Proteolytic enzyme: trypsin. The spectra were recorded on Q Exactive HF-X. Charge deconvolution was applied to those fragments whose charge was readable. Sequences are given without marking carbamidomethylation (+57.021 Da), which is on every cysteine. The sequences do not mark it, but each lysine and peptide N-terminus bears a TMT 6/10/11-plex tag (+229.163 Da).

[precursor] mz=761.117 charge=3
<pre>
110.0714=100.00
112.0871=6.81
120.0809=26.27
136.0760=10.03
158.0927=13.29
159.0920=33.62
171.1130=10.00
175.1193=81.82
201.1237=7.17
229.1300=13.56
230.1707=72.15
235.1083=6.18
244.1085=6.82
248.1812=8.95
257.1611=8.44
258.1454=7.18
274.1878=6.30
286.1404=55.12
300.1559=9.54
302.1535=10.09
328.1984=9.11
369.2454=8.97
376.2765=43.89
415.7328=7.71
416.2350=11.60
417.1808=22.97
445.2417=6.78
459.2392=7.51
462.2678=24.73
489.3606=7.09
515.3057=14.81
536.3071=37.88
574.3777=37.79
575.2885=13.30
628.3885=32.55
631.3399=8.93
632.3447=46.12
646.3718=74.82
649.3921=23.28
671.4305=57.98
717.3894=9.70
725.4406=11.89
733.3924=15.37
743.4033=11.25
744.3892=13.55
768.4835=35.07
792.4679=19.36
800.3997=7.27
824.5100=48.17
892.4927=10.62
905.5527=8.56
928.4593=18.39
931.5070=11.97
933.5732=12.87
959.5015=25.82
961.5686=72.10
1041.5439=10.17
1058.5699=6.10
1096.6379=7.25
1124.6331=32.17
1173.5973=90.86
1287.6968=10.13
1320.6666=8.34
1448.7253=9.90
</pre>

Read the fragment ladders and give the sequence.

Given a precursor m/z of 761.117 and a charge of 3+, the neutral mass equals 2280.329 Da.

Here is the y series, read from the C-terminus and starting from water plus a proton (19.018):
y1 376.2765: +357.2587 = K(+229.16)
y3 574.3777: +198.1012 = a gap that could be P + T
y4 671.4305: +97.0528 = P
y5 768.4835: +97.0530 = P
Between the last y ion and the whole peptide (MH+): 1512.85 = an open gap

Take a proton (1.007) as the start and read the b series from the N-terminus:
b? 416.2350: +415.2277 = a gap that could be W, or A + D, or E + G, after taking off the terminal +229.16
b? 515.3057: +99.0707 = V
b? 628.3885: +113.0828 = L/I
b? 725.4406: +97.0521 = P
b? 824.5100: +99.0694 = V
b? 961.5686: +137.0586 = H
b? 1124.6331: +163.0645 = Y
b? 1287.6968: +163.0637 = Y

Joining the ladders at b 1287.6968 and y 768.4835: 226.16 = perhaps L/I + L/I

What the steps support is <415.2277>VLPVHYY<226.16>PP<198.1012>K; they leave the rest open. L = Leu or Ile.

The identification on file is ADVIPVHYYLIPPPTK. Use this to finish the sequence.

- (tmt)-AD: calculated 415.227, observed 415.2277
- LI: calculated 226.168, observed 226.16
- PT: calculated 198.100, observed 198.1012
The whole peptide comes to 2280.329 Da, against 2280.329 measured.

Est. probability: 0.99
Fragment ions: 376.2765 = y1; 574.3777 = y3; 671.4305 = y4; 768.4835 = y5; 416.2350 = b2; 515.3057 = b3; 628.3885 = b4; 725.4406 = b5; 824.5100 = b6; 961.5686 = b7; 1124.6331 = b8; 1287.6968 = b9; 933.5732 = a7; 1096.6379 = a8; 110.0714 = H immonium; 136.0760 = Y immonium; 230.1707 = tag ion